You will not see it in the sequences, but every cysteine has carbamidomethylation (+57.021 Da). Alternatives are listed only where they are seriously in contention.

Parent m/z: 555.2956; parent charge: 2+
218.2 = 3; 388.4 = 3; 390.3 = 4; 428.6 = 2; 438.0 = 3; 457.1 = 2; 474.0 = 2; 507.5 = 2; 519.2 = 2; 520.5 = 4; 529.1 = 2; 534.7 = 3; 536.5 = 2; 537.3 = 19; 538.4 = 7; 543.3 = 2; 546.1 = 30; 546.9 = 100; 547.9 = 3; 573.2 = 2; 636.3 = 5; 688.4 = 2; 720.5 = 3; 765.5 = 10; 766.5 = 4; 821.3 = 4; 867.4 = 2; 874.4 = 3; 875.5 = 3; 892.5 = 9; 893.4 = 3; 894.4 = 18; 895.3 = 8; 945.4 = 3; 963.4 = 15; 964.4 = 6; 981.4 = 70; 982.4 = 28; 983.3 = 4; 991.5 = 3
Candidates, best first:
1. KSEEVFTAAK: 99%
Modifications: none
Elemental formula: C49H80N12O17
Monoisotopic mass: 1108.5764 Da
Matched intensity: 64%
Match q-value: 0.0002
Order not fixed by the main ion series: none
Peaks accounted for:
981.4,y9
546.1,precursor-H2O^2
982.4,y9 13C
537.3,y5
894.4,y8
963.4,b9
765.5,y7
892.5,b8
895.3,y8 13C
538.4,y5 13C
636.3,y6
390.3,y4
766.5,y7 13C
821.3,b7
893.4,b8 13C
218.2,y2
875.5,b8-NH3
720.5,b6
874.4,b8-H2O
945.4,b9-H2O
573.2,b5
519.2,y5-H2O
457.1,b4-NH3

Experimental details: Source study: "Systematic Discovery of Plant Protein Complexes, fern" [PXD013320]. Sample species: Ceratopteris richardii. Proteins were subjected to digestion with trypsin. For these measurements the instrument was Orbitrap Fusion. Fragment m/z values are accurate only to about 0.5.